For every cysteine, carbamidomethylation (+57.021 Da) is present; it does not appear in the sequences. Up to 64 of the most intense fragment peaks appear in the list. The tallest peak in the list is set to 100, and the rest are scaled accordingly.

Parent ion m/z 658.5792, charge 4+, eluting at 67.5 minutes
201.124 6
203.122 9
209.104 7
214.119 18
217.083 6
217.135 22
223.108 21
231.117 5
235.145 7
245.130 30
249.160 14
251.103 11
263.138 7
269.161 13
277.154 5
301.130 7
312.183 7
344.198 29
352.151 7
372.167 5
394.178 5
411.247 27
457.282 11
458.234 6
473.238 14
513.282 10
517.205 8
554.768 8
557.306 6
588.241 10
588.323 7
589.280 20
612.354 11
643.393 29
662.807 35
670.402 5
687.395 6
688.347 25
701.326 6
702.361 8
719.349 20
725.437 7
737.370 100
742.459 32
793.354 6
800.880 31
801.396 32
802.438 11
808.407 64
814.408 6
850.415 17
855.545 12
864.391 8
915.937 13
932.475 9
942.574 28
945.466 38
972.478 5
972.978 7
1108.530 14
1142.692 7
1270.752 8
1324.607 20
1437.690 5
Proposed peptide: VGGMPFVLMVYISEYHAPNDVHR
Conf.: confident, 99%
Other candidates: none
Formula: C120H179N31O32S2 | Calculated monoisotopic mass: 2630.2774 Da | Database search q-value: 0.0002
Assigned peaks: int(IS) (201.124), int(MV-CO) (203.122), int(HA) (209.104), b3 (214.119), int(SE) (217.083), int(PF-CO) (217.135), int(MV) (231.117), int(VY-CO) (235.145), int(PF) (245.130), int(YI-CO) (249.160), int(VY) (263.138), int(YI) (277.154), int(YH) (301.130), int(PFV) (344.198), int(YHA) (372.167), int(MVY) (394.178), y3 (411.247), int(PFVL) (457.282), y8 2+ (473.238), int(SEYH) (517.205), y9 2+ (554.768), int(PFVLM) (588.323), b6 (589.280), y11 2+ (662.807), int(PFVLMV) (687.395), b7 (688.347), y12 2+ (719.349), y6 (737.370), y13 2+ (800.880), y7 (808.407), y14 2+ (850.415), y15 2+ (915.937), b9 (932.475), y8 (945.466), y16 2+ (972.478), y16 2+ M+1 (972.978), y9 (1108.530), y11 (1324.607), y12 (1437.690)

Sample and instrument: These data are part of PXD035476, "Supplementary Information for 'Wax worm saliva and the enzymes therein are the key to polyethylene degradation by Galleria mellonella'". Organism(s): Galleria mellonella. The study asks whether wax worm (Galleria mellonella larva) saliva and its enzymes oxidize and depolymerize polyethylene. Saliva proteins were profiled by shotgun proteomics, and fractions from size exclusion and ion exchange chromatography were analysed to narrow down candidate oxidases. The proteins underwent trypsin digestion. Spectra from Q Exactive HF.